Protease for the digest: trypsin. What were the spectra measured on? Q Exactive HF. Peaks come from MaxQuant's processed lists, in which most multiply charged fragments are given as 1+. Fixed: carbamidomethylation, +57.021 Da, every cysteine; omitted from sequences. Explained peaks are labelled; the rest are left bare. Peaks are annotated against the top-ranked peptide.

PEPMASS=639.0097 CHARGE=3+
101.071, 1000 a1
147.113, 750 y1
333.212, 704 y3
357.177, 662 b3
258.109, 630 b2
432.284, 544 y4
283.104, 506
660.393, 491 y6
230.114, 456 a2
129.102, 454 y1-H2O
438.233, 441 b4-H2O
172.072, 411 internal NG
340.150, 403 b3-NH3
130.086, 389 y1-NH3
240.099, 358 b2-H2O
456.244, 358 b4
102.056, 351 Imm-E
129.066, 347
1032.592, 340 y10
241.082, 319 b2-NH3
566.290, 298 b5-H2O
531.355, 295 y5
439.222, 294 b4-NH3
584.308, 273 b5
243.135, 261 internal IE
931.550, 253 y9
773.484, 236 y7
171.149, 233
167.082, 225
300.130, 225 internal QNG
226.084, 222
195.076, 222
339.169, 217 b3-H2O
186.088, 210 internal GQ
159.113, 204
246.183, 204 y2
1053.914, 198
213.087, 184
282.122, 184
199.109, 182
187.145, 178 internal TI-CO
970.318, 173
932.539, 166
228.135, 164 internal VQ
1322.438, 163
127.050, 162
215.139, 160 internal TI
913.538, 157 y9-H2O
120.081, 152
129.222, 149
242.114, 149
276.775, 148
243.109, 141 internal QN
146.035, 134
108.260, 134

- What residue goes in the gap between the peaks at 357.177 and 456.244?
  It works out to 99.067, which fits valine (V) (residue mass 99.068).

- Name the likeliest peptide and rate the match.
  QEVVQNGQTGTIEVVSVK (99%)

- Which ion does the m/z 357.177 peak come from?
  You are looking at b3 at m/z 357.177, which corresponds to the first 3 residues (QEV), charge 1+.